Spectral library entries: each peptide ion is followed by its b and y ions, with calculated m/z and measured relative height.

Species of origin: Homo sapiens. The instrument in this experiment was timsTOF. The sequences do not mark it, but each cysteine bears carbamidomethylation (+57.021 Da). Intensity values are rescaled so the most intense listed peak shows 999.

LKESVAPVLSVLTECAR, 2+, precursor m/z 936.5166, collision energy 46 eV
- Mz 371.23 Int 999 = b3
- Mz 557.33 Int 624 = b5
- Mz 628.37 Int 347 = b6
- Mz 636.28 Int 603 = y5
- Mz 749.36 Int 430 = y6
- Mz 824.49 Int 333 = b8
- Mz 848.43 Int 291 = y7
- Mz 935.46 Int 284 = y8
- Mz 937.57 Int 444 = b9
- Mz 1024.60 Int 76 = b10
- Mz 1048.55 Int 569 = y9
- Mz 1147.61 Int 312 = y10
- Mz 1244.67 Int 590 = y11
- Mz 1315.70 Int 354 = y12
- Mz 1630.85 Int 153 = y15

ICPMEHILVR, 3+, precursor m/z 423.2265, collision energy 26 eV
- Mz 387.27 Int 958 = y3
- Mz 449.25 Int 999 = y7^2
- Mz 497.78 Int 877 = y8^2
- Mz 500.36 Int 928 = y4
- Mz 637.41 Int 979 = y5
- Mz 766.46 Int 907 = y6
- Mz 881.40 Int 479 = b7
- Mz 897.50 Int 510 = y7
- Mz 994.55 Int 92 = y8

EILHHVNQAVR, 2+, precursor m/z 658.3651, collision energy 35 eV
- Mz 493.28 Int 730 = b4
- Mz 587.33 Int 236 = y5
- Mz 630.34 Int 494 = b5
- Mz 686.39 Int 483 = y6
- Mz 729.40 Int 977 = b6
- Mz 823.45 Int 999 = y7
- Mz 843.45 Int 314 = b7
- Mz 971.51 Int 359 = b8
- Mz 1073.60 Int 741 = y9